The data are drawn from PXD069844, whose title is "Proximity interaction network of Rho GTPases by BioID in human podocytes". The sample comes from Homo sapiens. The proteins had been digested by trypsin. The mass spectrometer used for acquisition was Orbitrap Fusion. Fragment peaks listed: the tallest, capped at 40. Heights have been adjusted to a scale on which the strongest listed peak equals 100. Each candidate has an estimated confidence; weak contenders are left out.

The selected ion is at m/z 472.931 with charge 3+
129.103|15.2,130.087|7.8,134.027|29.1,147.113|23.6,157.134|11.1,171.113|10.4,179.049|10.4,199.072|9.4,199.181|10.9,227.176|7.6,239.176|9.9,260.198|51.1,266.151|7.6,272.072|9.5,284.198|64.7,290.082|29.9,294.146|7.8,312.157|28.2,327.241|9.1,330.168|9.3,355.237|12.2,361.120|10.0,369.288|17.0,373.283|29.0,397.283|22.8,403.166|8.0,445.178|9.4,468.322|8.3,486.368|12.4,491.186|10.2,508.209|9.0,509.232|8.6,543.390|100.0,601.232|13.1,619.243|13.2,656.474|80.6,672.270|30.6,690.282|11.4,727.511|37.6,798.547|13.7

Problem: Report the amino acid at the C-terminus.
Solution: K, that is, lysine.

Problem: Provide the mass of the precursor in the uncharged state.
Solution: 1415.771 Da, where the mass equals 3 times (m/z − 1.00728).

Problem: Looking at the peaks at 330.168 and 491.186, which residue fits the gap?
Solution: The difference is 161.018, which corresponds to cysteine (C) with carboxymethylation, residue mass 161.015.

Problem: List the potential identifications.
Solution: ESLC(+58.01)QAALGLILK (prob. 99%)

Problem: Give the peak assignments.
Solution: [(543.390, "y5"), (656.474, "y6"), (284.198, "int LGL"), (260.198, "y2"), (727.511, "y7"), (672.270, "b6-H2O"), (290.082, "int C(+58.01)Q"), (373.283, "y3"), (312.157, "b3-H2O"), (147.113, "y1"), (397.283, "int LGLI"), (129.103, "y1-H2O"), (798.547, "y8"), (619.243, "b5"), (601.232, "b5-H2O"), (486.368, "y4"), (355.237, "int ALGL"), (690.282, "b6"), (199.181, "int LI-CO"), (171.113, "int LG"), (491.186, "b4"), (361.120, "int C(+58.01)QA"), (199.072, "b2-H2O"), (330.168, "b3"), (403.166, "int LC(+58.01)Q"), (130.087, "y1-NH3"), (227.176, "int LI")]

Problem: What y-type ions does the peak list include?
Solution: y1, y2, y3, y4, y5, y6, y7 and y8.